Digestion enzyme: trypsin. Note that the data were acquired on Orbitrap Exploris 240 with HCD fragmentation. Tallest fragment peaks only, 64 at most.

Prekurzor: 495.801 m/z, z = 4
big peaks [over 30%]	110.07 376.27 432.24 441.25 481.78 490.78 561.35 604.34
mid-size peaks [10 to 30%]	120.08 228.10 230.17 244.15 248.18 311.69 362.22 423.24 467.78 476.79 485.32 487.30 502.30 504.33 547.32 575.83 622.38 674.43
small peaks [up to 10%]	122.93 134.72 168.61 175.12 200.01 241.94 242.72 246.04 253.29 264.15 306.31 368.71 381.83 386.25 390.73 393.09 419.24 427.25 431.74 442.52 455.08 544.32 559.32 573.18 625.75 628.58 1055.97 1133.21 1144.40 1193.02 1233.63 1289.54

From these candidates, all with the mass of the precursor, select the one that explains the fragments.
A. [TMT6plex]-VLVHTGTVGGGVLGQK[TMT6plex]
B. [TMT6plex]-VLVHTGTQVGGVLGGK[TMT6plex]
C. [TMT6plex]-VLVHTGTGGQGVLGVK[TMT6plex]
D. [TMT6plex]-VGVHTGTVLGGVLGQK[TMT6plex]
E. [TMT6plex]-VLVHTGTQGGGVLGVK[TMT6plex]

D
Tally of matched b and y ions: 7 for A, 1 for B, 1 for C, 15 for D and 1 for E.

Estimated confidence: 99%
Assigned peaks:
110.07,immonium H
230.17,cleaved tag
244.15,y2-NH3++
311.69,b4++
362.22,b5++
376.27,y1
386.25,b2
390.73,b6++
432.24,b7-H2O++
441.25,b7++
481.78,b8-H2O++
485.32,b3
487.30,y2-NH3
490.78,b8++
504.33,y2
544.32,y3-NH3
547.32,b9++
561.35,y3
575.83,b10++
604.34,b11++
622.38,b4
674.43,y4